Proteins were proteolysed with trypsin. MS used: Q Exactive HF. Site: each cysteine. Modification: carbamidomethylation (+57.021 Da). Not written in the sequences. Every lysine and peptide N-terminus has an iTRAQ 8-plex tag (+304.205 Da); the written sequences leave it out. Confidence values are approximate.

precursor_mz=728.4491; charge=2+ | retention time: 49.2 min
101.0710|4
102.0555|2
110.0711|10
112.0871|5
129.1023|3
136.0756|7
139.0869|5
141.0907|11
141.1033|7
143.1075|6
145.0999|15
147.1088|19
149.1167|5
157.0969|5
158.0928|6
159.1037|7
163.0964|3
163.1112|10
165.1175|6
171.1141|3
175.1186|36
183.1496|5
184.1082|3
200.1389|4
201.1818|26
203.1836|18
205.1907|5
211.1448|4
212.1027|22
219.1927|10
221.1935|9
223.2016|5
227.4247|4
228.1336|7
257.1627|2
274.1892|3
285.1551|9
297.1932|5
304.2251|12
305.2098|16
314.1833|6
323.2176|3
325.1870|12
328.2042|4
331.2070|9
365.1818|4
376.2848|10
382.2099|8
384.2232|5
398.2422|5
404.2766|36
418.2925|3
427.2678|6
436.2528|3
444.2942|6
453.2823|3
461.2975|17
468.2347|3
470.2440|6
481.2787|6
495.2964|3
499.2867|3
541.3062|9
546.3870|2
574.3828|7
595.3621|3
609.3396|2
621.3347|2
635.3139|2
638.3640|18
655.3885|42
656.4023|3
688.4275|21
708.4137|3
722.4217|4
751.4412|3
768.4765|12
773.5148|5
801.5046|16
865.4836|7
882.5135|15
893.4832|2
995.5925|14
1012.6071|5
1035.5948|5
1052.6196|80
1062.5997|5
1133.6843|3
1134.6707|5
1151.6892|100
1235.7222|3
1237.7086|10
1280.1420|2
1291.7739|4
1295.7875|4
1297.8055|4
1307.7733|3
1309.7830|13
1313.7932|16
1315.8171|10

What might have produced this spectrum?
VGLNLPNIGVR 99%

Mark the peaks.
- y1, 175.1186
- y2, 274.1892
- y3, 331.2070
- y4, 444.2942
- y6, 655.3885
- y6²⁺, 328.2042
- y7, 768.4765
- y8, 882.5135
- y9, 995.5925
- y10, 1052.6196
- b1, 404.2766
- b2, 461.2975
- b3, 574.3828
- b4, 688.4275
- b5, 801.5046
- b7, 1012.6071
- y1-NH3, 158.0928
- y2-NH3, 257.1627
- y3-NH3, 314.1833
- y4-NH3, 427.2678
- y5-NH3, 541.3062
- y6-NH3, 638.3640
- y7-NH3, 751.4412
- y8-NH3, 865.4836
- y10-NH3, 1035.5948
- a1, 376.2848
- a3, 546.3870
- a5, 773.5148
- GV-CO internal, 129.1023
- GV internal, 157.0969
- GL internal, 171.1141
- LP-CO internal, 183.1496
- PN-CO internal, 184.1082
- LN-CO internal, 200.1389
- LP internal, 211.1448
- PN internal, 212.1027
- LN internal, 228.1336
- GLN internal, 285.1551
- NLP internal, 325.1870
- PNIG internal, 382.2099
- NIGV internal, 384.2232
- GLNL internal, 398.2422
- PNIGV internal, 481.2787
- imm. R-NH3, 112.0871
- cleaved tag, 305.2098